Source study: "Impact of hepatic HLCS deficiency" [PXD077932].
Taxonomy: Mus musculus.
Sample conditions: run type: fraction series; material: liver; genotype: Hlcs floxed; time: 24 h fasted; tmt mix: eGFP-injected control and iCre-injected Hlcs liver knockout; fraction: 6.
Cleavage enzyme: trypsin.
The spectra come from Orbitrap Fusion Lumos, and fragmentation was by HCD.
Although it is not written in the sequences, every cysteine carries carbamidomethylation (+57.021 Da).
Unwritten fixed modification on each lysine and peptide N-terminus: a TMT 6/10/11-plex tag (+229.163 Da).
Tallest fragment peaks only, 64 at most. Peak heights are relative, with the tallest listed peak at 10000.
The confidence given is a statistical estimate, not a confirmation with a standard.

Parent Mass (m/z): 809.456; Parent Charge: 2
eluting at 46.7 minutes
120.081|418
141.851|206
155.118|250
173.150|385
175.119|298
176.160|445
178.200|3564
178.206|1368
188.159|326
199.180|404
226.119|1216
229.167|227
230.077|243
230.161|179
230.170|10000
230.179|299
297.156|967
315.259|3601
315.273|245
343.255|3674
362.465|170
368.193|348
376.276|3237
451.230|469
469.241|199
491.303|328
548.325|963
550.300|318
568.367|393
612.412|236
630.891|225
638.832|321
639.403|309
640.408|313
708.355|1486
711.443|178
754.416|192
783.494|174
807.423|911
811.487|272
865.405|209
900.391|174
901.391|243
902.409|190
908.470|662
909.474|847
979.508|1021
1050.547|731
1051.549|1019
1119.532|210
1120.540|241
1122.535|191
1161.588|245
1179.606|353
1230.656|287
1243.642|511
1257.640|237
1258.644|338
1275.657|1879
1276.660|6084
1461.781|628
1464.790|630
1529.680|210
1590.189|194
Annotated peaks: y1 (376.276); y2 (491.303); y3 (548.325); y4 (708.355); y5 (807.423); y6 (908.470); y7 (979.508); y8 (1050.547); y10 (1275.657); b1 (343.255); b3 (568.367); b4 (639.403); b6 (811.487); y9-NH3 (1161.588); y10-H2O (1257.640); a1 (315.259); a6 (783.494); int. PQA (297.156); int. PQAA (368.193); int. PQAAT (469.241); tag ion (230.170); y10-H2O iso1 (1258.644)
What it could be: {"IPQAATVCGDK": "99%"}
Calculated monoisotopic mass: 1616.8962 Da
Share of listed intensity explained: 56%
Bonds covered: 9 of 10
Species: Mus musculus
Precursor neutral mass: 1616.897 Da
Residues whose order the peaks leave open: P2-Q3